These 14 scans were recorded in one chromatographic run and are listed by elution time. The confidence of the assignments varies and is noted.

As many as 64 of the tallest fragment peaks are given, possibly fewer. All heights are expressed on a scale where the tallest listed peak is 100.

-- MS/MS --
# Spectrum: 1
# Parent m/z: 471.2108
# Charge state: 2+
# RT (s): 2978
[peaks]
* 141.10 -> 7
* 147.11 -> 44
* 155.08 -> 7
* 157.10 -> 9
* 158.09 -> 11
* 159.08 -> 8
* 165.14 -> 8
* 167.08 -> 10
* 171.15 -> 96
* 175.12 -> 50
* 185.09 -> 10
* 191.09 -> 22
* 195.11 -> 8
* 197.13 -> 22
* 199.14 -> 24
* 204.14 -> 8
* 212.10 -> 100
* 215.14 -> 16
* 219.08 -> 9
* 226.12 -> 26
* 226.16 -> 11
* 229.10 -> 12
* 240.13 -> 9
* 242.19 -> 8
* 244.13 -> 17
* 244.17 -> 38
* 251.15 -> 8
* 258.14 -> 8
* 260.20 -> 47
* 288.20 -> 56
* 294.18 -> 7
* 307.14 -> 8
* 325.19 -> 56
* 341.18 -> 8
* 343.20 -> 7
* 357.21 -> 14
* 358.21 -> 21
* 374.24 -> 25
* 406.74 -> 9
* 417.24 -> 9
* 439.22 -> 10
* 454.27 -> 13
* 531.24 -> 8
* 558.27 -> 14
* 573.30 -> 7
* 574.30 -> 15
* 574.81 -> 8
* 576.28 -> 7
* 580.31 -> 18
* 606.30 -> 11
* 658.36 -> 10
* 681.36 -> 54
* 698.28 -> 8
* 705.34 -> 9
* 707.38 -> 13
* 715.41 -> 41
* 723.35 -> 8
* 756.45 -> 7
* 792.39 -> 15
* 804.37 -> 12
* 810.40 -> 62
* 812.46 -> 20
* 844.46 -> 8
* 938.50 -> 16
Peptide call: M(+15.99)AFW(+31.99)NPK
Confidence: 40%
Interpreted peaks:
147.11  y1
244.17  y2
191.09  a2
358.21  y3
558.27  y4-H2O
226.16  y2-H2O
219.08  b2
341.18  y3-NH3
723.35  y5
155.08  b2-CH4SO
576.28  y4

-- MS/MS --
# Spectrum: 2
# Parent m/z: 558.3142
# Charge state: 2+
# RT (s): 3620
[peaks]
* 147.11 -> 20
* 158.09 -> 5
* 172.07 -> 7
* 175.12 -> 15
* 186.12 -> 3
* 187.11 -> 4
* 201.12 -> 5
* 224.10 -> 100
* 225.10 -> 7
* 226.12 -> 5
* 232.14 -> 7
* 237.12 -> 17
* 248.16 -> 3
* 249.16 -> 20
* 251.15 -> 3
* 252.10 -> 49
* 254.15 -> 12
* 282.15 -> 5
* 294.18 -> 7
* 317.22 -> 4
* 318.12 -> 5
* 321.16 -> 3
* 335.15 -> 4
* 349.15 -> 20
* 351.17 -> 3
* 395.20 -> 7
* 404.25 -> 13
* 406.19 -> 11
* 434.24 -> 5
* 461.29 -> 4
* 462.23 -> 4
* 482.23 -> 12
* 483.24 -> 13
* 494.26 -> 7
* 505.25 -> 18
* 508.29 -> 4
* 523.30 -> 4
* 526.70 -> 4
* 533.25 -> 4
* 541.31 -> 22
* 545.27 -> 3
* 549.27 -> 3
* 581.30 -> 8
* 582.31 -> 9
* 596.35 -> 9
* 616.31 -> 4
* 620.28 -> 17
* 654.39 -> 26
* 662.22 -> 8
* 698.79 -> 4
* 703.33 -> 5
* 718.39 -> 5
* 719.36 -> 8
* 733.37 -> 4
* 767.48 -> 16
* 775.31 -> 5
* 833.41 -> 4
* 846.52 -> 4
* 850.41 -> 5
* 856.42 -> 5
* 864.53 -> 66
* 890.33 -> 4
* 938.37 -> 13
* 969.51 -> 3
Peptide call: N(-17.03)GPPIIHSGIK
Confidence: 55%
Interpreted peaks:
224.10  a3
864.53  y8
252.10  b3
654.39  y6
541.31  y5
147.11  y1
349.15  b4
767.48  y7
404.25  y4
395.20  int IHSG
434.24  a5
317.22  y3
523.30  y5-H2O
462.23  b5
846.52  y8-H2O
461.29  int PIIH
969.51  b10
251.15  int IH
321.16  a4

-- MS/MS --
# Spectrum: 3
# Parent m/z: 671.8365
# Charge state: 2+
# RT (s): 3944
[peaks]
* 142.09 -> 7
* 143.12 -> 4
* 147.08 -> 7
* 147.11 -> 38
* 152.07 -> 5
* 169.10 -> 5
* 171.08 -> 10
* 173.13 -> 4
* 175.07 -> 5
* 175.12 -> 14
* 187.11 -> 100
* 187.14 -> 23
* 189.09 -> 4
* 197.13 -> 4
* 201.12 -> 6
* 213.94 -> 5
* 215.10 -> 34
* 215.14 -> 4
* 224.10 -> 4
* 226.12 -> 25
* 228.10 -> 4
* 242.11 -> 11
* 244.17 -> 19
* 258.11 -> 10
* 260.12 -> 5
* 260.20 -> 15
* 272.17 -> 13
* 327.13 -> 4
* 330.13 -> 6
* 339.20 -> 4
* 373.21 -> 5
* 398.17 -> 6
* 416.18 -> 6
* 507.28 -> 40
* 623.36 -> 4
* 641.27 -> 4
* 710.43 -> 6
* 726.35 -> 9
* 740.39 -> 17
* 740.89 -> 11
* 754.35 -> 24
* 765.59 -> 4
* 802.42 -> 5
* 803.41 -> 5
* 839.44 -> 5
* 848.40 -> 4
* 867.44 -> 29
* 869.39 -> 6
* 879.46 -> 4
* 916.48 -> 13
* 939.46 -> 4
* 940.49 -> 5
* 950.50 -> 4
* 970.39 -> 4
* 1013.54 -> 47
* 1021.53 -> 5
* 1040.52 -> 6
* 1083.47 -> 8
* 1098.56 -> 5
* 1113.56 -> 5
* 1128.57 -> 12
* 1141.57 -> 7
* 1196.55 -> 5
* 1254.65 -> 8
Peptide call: DVDPGEH(+57.02)YIIK
Confidence: 70%
Alternative assignments: DVDPGE(+57.02)HYIIK (5%)
Interpreted peaks (top candidate):
187.11  a2
1013.54  y8
507.28  y8²⁺
147.11  y1
215.10  b2
754.35  int PGEH(+57.02)YI
260.20  y2
916.48  y7
1128.57  y9
1083.47  b9
330.13  b3
1196.55  b10
970.39  b8
641.27  int PGEH(+57.02)Y

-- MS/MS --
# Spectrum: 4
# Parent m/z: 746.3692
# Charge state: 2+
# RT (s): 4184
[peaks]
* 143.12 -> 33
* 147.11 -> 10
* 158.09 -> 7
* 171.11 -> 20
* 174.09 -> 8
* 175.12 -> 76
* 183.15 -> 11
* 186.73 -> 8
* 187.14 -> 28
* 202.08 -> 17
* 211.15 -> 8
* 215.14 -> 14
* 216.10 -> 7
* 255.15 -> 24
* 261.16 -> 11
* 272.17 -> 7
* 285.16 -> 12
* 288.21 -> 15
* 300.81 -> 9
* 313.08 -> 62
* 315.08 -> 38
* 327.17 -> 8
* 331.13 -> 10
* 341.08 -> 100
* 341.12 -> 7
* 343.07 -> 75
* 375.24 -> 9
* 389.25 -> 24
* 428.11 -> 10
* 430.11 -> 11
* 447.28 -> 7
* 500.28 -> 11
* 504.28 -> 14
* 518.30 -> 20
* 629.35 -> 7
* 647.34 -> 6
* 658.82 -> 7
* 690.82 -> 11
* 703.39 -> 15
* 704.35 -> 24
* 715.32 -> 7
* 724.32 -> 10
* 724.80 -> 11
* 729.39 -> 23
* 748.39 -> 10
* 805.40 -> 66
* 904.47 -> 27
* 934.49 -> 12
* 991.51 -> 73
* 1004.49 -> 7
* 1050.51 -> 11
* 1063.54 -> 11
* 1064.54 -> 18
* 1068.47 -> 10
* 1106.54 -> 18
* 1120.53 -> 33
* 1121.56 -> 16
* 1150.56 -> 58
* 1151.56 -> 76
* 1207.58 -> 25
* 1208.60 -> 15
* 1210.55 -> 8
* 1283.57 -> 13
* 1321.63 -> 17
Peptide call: GLNSESVTE(+57.02)ETLR
Confidence: 75%
Interpreted peaks:
175.12  y1
991.51  y8
805.40  y6
143.12  a2
1120.53  y9
904.47  y7
1207.58  y10
704.35  y5
389.25  y3
518.30  y4
171.11  b2
1321.63  y11
288.21  y2
285.16  b3
500.28  y4-H2O
331.13  int NSE
158.09  y1-NH3

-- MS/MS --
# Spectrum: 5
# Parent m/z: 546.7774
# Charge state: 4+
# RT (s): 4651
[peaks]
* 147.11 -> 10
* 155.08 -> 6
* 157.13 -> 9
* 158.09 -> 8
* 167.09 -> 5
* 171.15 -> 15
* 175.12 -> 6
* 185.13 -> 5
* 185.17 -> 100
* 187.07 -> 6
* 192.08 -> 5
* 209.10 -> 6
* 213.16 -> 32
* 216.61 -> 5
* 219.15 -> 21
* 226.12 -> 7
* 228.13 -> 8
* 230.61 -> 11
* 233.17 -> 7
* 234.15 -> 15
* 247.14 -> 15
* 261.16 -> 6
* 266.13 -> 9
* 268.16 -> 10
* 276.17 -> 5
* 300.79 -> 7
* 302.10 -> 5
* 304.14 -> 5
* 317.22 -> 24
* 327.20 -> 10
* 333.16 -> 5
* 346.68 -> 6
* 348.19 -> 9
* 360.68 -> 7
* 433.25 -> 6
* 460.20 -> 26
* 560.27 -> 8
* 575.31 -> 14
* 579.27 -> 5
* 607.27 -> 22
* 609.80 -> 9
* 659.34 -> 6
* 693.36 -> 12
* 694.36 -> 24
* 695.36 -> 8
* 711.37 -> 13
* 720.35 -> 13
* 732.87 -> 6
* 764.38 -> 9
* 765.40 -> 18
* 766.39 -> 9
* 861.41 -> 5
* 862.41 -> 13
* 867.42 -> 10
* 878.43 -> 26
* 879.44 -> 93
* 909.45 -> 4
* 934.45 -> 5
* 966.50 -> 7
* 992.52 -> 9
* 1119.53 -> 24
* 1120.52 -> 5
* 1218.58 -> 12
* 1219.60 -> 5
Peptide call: AHGH(+57.02)FLFVVGEDDKNLNSK
Confidence: 75%
Alternative assignments: AH(+57.02)GHFLFVVGEDDKNLNSK (10%); (+57.02)-AHGHFLFVVGEDDKNLNSK (5%)
Interpreted peaks (top candidate):
460.20  b4
1119.53  y10
607.27  b5
234.15  y2
575.31  y5
720.35  b6
862.41  b15²⁺
1218.58  y11
230.61  b4²⁺
867.42  b7
147.11  y1
348.19  y3
609.80  y11²⁺
266.13  b3
560.27  y10²⁺
966.50  b8
360.68  b6²⁺
732.87  y13²⁺
659.34  y12²⁺
209.10  b2
304.14  b5²⁺
579.27  a5
302.10  int GED

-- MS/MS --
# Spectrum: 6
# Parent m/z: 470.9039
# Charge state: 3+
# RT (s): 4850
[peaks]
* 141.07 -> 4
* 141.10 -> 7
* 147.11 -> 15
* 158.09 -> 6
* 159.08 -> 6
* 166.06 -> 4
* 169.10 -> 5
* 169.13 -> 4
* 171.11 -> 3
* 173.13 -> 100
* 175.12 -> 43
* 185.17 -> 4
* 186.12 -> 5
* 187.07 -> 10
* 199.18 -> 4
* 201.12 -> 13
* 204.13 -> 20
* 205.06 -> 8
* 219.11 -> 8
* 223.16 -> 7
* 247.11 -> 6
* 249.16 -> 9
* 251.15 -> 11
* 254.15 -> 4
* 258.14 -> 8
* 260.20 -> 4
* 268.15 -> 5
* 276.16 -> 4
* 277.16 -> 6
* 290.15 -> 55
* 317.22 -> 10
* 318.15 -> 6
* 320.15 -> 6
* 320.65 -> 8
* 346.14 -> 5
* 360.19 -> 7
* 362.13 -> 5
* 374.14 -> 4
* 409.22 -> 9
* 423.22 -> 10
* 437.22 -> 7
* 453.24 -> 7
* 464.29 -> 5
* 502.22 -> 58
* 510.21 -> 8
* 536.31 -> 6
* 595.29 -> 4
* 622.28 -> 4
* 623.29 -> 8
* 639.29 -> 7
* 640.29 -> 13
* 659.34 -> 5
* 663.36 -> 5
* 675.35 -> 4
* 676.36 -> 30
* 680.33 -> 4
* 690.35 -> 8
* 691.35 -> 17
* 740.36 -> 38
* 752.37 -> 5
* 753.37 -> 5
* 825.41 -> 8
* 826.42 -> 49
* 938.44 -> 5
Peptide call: T(-18.01)YIIGELHPDDR
Confidence: 85%
PTMs: dehydration on T1 | Chemical formula: C63H95N17O20 | Theoretical neutral mass: 1409.6939 Da | Cleavages seen: 8 of 11 | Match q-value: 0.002
Interpreted peaks:
502.22  y4
290.15  y2
175.12  y1
219.11  a2
437.22  int GELH
360.19  b3
639.29  y5
320.15  y5²⁺
158.09  y1-NH3
247.11  b2
659.34  b6
938.44  y8
752.37  y6

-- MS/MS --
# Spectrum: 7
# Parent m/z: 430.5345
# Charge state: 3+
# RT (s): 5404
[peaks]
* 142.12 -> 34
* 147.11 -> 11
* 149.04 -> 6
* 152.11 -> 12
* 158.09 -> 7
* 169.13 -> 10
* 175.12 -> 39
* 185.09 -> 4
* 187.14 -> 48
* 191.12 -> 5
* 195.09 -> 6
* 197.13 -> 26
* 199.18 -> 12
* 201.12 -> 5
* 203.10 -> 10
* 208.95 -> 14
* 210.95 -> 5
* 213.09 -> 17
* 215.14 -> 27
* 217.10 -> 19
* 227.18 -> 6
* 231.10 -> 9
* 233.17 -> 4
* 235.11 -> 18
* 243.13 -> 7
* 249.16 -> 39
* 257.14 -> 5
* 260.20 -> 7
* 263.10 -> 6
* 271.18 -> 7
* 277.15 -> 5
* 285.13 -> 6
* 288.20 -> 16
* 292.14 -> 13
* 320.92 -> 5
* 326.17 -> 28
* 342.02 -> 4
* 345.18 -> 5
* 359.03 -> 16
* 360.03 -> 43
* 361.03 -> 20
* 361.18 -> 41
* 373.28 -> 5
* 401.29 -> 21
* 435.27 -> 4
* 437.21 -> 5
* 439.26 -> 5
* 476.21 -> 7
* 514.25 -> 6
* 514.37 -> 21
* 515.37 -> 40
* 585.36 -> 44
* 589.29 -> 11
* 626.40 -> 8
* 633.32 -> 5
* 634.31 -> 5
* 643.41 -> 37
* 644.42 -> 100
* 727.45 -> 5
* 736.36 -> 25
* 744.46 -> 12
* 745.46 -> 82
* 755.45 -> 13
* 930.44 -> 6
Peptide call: FDPGHFLDE(+57.02)R
Confidence: 90%
PTMs: carbamidomethylation on E9 | Chemical formula: C58H80N16O18 | Theoretical neutral mass: 1288.5837 Da | Cleavages seen: 8 of 9 | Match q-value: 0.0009
Interpreted peaks:
361.18  y2
175.12  y1
736.36  y5
235.11  a2
589.29  y4
158.09  y1-NH3
476.21  y3
514.25  y8²⁺
930.44  y7
263.10  b2
437.21  y6²⁺

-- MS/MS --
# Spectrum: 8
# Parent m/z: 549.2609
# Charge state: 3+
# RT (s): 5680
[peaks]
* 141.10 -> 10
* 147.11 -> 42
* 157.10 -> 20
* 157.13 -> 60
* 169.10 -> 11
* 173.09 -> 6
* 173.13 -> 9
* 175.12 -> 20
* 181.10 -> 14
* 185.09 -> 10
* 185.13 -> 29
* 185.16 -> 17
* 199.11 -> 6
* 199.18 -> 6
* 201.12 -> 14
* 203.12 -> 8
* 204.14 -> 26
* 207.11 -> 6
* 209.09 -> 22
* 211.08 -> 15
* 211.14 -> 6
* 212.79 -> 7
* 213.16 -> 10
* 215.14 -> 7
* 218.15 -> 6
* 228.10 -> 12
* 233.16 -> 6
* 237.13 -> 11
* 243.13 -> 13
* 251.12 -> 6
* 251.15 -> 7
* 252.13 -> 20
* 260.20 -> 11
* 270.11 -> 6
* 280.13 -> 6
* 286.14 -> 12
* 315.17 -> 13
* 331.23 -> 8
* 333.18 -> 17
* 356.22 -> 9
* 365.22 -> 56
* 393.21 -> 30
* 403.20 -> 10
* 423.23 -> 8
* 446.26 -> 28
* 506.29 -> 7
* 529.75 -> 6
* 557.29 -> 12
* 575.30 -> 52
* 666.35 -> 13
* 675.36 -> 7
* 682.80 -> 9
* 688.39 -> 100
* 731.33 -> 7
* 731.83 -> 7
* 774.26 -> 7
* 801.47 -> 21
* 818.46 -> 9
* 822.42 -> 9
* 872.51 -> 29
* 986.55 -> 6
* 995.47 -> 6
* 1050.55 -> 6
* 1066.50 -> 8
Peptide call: IAPSFAVESM(+15.99)EDALK with a sodium ion in place of a proton (+21.982 Da) (unlocalised)
Confidence: 85%
Interpreted peaks:
157.13  a2
575.30  y5
147.11  y1
185.13  b2
446.26  y4
557.29  y5-H2O
260.20  y2
403.20  int APSF
682.80  y12²⁺
331.23  y3
1066.50  y10-CH4SO
731.83  y13²⁺ iso1
731.33  y13²⁺
995.47  y9-CH4SO

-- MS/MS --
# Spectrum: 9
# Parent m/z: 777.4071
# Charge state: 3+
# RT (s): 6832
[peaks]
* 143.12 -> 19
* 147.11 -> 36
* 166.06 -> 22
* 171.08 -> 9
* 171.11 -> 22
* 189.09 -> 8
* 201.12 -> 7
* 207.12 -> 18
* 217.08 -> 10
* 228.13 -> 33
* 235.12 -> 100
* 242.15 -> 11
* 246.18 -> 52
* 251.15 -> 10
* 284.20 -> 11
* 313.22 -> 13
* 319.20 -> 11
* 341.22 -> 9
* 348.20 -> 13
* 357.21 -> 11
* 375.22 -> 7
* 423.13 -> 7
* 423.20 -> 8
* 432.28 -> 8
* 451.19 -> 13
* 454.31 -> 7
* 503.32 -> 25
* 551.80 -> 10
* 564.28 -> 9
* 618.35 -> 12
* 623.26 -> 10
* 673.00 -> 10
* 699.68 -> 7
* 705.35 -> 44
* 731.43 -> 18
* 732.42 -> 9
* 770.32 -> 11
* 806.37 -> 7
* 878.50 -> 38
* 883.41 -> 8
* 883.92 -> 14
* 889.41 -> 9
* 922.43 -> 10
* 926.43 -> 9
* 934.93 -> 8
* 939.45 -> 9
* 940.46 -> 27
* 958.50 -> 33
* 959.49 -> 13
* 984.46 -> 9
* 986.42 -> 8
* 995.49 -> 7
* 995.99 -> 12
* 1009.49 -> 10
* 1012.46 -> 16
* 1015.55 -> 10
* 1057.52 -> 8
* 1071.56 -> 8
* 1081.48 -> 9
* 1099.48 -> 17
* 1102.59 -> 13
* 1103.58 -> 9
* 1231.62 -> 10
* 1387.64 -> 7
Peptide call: VAGLLVLNYSHDYNHW(+15.99)LATK
Confidence: 30%
Alternative assignments: VAGLLVLNYSH(+15.99)DYNHWLATK (20%); VAGLLVLNYSHDYNH(+15.99)WLATK (20%)
Interpreted peaks (top candidate):
147.11  y1
228.13  b3
171.11  b2
143.12  a2
313.22  a4
995.99  y16²⁺ iso1
319.20  y3
341.22  b4
432.28  y4
995.49  y16²⁺
1387.64  y11
454.31  b5

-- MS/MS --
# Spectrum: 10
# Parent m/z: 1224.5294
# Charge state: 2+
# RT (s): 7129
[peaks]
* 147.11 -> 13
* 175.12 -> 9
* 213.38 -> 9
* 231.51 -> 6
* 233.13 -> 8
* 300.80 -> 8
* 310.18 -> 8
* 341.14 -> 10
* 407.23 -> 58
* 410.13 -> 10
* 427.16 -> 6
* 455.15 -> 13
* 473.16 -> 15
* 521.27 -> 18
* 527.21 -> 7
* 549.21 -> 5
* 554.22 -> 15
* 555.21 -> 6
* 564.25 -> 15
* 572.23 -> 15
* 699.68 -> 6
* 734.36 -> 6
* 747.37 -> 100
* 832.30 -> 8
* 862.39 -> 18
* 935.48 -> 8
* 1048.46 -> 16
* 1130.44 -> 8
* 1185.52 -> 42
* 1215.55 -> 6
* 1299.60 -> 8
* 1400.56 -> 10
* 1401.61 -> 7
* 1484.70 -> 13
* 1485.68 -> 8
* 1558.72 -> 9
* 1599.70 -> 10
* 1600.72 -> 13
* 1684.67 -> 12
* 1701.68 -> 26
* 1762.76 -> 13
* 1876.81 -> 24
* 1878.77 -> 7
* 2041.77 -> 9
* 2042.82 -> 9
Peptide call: EN(+0.98)NNVNYDWIHWDPENPYK
Confidence: 45%
Alternative assignments: ENN(+0.98)NVNYDWIHWDPENPYK (35%); ENNN(+0.98)VNYDWIHWDPENPYK (15%)
Interpreted peaks (top candidate):
747.37  y6
407.23  y3
1185.52  y9
1701.68  b13
1876.81  y14
521.27  y4
862.39  y7
1048.46  y8
572.23  b5
554.22  b5-H2O
473.16  b4
1762.76  y13
455.15  b4-H2O
147.11  y1
1484.70  y11
1684.67  b13-NH3
341.14  int PEN
1400.56  b11
1599.70  y12
310.18  y2
832.30  b7-NH3
1215.55  precursor-H2O²⁺
555.21  b5-NH3

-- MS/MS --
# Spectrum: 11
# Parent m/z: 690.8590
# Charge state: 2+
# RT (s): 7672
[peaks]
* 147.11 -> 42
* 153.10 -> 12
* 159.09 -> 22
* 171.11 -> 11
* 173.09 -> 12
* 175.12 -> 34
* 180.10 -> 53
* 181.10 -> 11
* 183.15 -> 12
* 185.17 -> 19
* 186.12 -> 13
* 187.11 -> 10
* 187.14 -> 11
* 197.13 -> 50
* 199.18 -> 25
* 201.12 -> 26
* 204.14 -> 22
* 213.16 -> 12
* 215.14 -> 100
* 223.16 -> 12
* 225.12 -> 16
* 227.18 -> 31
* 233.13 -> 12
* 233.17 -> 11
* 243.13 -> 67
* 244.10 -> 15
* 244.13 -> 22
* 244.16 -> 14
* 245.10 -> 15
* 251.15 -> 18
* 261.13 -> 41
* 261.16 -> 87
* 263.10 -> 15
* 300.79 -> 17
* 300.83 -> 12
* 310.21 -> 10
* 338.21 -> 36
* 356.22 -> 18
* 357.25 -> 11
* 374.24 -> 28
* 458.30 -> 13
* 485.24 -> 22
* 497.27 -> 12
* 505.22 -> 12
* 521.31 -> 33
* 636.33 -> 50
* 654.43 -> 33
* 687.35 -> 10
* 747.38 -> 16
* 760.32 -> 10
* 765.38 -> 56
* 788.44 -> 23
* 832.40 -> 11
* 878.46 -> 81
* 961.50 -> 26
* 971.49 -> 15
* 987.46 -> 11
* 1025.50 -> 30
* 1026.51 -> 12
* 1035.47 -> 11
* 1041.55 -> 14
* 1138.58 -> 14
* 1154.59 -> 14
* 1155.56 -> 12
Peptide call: ELLM(+15.99)LEN(+0.98)FIGGK
Confidence: 99%
PTMs: oxidation on M4 and deamidation on N7 | Chemical formula: C62H101N13O20S | Theoretical neutral mass: 1379.7007 Da | Cleavages seen: 10 of 11 | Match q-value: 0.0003
Interpreted peaks:
215.14  a2
261.16  y3
878.46  y8
243.13  b2
765.38  y7
636.33  y6
147.11  y1
261.13  int LM(+15.99)
338.21  b3-H2O
521.31  y5
227.18  int LL
1025.50  y9
374.24  y4
961.50  y9-CH4SO
199.18  int LL-CO
244.13  y3-NH3
204.14  y2
485.24  b4-H2O
356.22  b3
747.38  y7-H2O
225.12  b2-H2O
263.10  int N(+0.98)F
1138.58  y10
186.12  y2-H2O
233.13  int LM(+15.99)-CO
171.11  int IG
187.11  y2-NH3

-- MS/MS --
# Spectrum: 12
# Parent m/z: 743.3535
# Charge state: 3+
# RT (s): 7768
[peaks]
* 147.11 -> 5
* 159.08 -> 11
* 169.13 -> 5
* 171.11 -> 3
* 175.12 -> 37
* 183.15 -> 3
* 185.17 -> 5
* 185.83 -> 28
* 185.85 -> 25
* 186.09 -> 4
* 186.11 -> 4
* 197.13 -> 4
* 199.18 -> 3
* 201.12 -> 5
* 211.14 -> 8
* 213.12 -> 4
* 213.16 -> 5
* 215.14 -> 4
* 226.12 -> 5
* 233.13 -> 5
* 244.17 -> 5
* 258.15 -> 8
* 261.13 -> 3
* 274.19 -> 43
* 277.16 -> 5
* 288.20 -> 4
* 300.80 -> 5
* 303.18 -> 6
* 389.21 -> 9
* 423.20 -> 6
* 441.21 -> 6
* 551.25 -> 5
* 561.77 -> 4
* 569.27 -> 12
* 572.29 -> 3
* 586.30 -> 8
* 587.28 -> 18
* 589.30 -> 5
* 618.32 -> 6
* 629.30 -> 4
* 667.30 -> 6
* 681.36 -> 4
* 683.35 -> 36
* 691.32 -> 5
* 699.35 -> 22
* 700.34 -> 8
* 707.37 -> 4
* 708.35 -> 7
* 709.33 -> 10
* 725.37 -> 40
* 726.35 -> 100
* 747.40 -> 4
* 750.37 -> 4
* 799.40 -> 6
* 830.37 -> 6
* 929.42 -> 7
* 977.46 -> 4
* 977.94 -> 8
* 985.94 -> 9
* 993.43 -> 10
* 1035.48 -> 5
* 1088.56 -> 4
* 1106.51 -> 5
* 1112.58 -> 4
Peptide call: SAVLEDDKLLLYYYDDVR with a calcium ion in place of two protons (+37.947 Da); the site is not settled
Confidence: 90%
Interpreted peaks:
274.19  y2
175.12  y1
159.08  b2
993.43  y7
985.94  y15²⁺
389.21  y3
258.15  b3
977.94  b16²⁺
929.42  y14²⁺
618.32  b11²⁺
830.37  y6
667.30  y5
1106.51  y8
1035.48  y16²⁺
691.32  b12-NH3²⁺
561.77  b10²⁺
186.11  y3-H2O²⁺

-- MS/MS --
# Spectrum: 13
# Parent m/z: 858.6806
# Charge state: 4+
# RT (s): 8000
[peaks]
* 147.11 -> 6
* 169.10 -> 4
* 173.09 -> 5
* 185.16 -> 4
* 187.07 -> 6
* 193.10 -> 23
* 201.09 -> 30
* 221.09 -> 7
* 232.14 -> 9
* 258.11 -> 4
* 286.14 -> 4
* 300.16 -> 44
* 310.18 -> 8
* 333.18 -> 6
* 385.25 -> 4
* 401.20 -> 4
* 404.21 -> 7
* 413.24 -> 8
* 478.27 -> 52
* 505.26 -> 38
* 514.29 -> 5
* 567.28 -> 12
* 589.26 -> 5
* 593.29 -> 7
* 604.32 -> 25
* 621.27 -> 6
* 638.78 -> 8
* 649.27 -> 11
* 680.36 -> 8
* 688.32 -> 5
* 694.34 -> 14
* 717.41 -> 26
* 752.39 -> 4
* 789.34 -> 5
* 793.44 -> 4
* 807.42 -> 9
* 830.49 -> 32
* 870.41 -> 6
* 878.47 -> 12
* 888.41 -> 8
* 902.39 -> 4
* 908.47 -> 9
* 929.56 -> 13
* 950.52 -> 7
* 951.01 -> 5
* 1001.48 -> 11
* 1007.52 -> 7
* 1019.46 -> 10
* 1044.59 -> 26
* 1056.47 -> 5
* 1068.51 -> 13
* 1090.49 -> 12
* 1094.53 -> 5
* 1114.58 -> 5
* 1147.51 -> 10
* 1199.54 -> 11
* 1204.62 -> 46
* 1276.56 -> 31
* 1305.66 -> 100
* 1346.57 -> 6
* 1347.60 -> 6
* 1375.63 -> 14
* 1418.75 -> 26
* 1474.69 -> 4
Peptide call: IKKPVIAAVN(+0.98)GYALGGGC(+57.02)ELAM(+15.99)MC(+57.02)DIIYAGEK isolated at M+2
Confidence: 90%
PTMs: deamidation on N10, carbamidomethylation on C18, oxidation on M22 and carbamidomethylation on C24 | Chemical formula: C150H245N37O46S4 | Theoretical neutral mass: 3428.6852 Da | Cleavages seen: 11 of 31
Interpreted peaks:
1068.51  y9
567.28  y5
1199.54  y10
908.47  y8
680.36  y6
404.21  y4
950.52  b19²⁺
1346.57  y11
147.11  y1
333.18  y3
793.44  y7

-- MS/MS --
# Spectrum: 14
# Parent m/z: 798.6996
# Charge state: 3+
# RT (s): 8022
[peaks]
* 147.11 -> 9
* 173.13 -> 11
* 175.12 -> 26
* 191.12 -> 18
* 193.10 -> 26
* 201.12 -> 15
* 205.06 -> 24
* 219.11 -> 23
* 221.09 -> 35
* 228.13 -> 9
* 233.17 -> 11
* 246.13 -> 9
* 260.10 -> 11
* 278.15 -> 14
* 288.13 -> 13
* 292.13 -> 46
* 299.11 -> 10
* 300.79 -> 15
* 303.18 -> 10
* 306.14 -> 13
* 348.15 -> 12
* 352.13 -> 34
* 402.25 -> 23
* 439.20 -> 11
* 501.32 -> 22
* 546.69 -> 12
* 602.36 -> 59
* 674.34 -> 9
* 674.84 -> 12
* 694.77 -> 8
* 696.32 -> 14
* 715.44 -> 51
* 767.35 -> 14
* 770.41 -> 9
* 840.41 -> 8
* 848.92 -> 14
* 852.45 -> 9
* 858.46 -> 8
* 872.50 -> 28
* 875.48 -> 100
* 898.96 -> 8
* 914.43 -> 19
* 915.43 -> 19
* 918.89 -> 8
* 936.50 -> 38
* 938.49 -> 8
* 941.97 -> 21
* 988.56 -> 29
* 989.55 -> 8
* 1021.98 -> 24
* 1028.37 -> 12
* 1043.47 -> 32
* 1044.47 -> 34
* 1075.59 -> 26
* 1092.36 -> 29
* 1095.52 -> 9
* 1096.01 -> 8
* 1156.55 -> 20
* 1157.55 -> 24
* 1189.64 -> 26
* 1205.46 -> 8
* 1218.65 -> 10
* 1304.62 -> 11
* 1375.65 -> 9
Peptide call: M(+15.99)GFC(+57.02)SVQEDINSLC(+57.02)LTVVQR plus a sodium ion in place of a proton (+21.982 Da), site not determined
Confidence: 90%
Interpreted peaks:
875.48  y7
602.36  y5
715.44  y6
352.13  b3
988.56  y8
175.12  y1
1189.64  y10
1075.59  y9
1021.98  y17²⁺
205.06  b2
402.25  y3
501.32  y4
941.97  y16²⁺
201.12  int SL
848.92  y14²⁺
288.13  b3-CH4SO
1028.37  b9-CH4SO
173.13  int SL-CO
303.18  y2
1095.52  y18²⁺
228.13  int VQ
858.46  y7-NH3
840.41  y14-NH3²⁺
1205.46  b10

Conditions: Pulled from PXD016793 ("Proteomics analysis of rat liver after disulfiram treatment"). Taxon: Rattus norvegicus. The sample: strain: Sprague-Dawley; material: liver; treatment: none (standard diet alone); dose: 0 mg/kg body weight; medium: standard diet; time: 12 weeks. Protein digestion was performed with trypsin. Acquired on Q Exactive with HCD.